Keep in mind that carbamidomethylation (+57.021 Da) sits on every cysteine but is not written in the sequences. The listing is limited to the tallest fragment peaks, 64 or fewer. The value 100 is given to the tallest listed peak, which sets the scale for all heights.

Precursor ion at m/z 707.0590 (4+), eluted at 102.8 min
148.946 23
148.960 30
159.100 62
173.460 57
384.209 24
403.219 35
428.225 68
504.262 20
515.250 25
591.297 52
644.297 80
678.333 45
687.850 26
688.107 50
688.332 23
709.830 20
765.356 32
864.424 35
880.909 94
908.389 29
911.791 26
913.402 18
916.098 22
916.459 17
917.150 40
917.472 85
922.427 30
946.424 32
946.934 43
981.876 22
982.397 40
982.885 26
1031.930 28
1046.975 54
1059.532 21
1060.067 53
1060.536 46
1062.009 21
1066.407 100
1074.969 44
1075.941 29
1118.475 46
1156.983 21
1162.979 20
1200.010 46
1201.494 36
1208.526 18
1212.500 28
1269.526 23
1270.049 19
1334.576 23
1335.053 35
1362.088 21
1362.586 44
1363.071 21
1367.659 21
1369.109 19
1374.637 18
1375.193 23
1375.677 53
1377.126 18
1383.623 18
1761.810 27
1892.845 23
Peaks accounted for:
m/z 1066.407: c9
m/z 880.909: z16(2+)
m/z 644.297: c6
m/z 428.225: c4
m/z 159.100: z1
m/z 591.297: z5
m/z 1118.475: c20(2+)
m/z 1200.010: z21(2+)
m/z 678.333: z6
m/z 1074.969: c19(2+)
m/z 946.934: z17(2+) 13C
m/z 403.219: z3
m/z 864.424: z8
m/z 946.424: z17(2+)
m/z 765.356: z7
m/z 1212.500: c22(2+)
m/z 1761.810: z16+H
m/z 515.250: c5
m/z 1334.576: c24(2+)
m/z 504.262: z4
What it could be: {"SSVHSECMMM[Oxidation]PVMLGDHVSSSTFPR": "70%", "SSVHSECMMMPVM[Oxidation]LGDHVSSSTFPR": "30%"}
Too few site-determining ions to place the modification firmly.
Species: Mus musculus
Precursor neutral mass: 2824.207 Da

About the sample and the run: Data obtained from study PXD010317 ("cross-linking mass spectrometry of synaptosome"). The sample material stems from Mus musculus. Recorded for this sample: run type: fraction series; strain: C57BL/6; material: hippocampus; extract: synaptosome fraction; treatment: DSSO cross-linking; fraction: SCX fraction 17. Cleaved with trypsin. Instrument = LTQ Orbitrap Elite; fragmentation = ETD.